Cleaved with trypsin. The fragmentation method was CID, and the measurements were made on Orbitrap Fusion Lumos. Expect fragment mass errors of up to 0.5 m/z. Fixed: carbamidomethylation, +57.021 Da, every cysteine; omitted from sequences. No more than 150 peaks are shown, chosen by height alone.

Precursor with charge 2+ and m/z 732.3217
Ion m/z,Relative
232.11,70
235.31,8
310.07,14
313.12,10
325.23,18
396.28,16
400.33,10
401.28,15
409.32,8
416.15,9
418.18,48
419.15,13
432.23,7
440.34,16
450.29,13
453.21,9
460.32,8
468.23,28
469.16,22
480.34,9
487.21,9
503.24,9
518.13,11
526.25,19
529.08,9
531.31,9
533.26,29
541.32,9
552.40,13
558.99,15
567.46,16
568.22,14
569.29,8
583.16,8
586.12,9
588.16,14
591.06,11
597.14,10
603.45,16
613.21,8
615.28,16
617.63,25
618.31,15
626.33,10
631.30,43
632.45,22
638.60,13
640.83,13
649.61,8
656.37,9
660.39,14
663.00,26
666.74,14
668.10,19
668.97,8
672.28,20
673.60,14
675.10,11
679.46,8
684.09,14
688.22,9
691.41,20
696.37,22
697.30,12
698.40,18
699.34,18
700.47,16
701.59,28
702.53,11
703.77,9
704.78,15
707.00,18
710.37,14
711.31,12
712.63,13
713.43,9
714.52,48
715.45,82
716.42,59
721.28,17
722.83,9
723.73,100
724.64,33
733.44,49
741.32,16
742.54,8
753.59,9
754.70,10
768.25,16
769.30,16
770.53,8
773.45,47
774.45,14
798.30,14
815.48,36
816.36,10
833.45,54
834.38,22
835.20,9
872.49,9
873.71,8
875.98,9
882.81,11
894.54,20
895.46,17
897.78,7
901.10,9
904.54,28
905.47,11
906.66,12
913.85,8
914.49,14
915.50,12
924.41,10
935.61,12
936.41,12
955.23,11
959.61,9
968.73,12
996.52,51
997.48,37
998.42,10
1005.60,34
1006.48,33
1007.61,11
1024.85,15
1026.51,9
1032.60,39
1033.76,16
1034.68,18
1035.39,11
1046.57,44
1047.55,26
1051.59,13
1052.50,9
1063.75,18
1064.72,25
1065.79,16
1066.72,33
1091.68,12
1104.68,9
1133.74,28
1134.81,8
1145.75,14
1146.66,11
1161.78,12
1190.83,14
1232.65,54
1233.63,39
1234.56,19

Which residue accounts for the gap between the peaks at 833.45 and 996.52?
The spacing comes out at 163.07. That corresponds to tyrosine (Y), residue mass 163.06.

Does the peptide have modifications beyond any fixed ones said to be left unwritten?
No, none.

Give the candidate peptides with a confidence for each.
GATTHYHYDADGR (very strong, 99%)

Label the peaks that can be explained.
| m/z | ion |
|---|---|
| 723.73 | precursor-H2O++ |
| 232.11 | y2 |
| 833.45 | y7 |
| 1232.65 | b11 |
| 996.52 | y8 |
| 418.18 | y4 |
| 1046.57 | b9 |
| 631.30 | b6 |
| 1233.63 | b11 iso1 |
| 997.48 | y8 iso1 |
| 533.26 | y5 |
| 468.23 | b5 |
| 1047.55 | b9 iso1 |
| 834.38 | y7 iso1 |
| 696.37 | y6 |
| 632.45 | b6 iso1 |
| 419.15 | y4 iso1 |
| 450.29 | b5-H2O |
| 697.30 | y6 iso1 |
| 313.12 | b4-H2O |

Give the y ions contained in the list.
y2, y4, y5, y6, y7 and y8.

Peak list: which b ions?
b5, b6, b9 and b11.

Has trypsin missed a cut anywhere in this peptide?
No site was missed.

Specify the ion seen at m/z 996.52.
m/z 996.52 is identified as y8, representing the last 8 residues (YHYDADGR), charge 1+.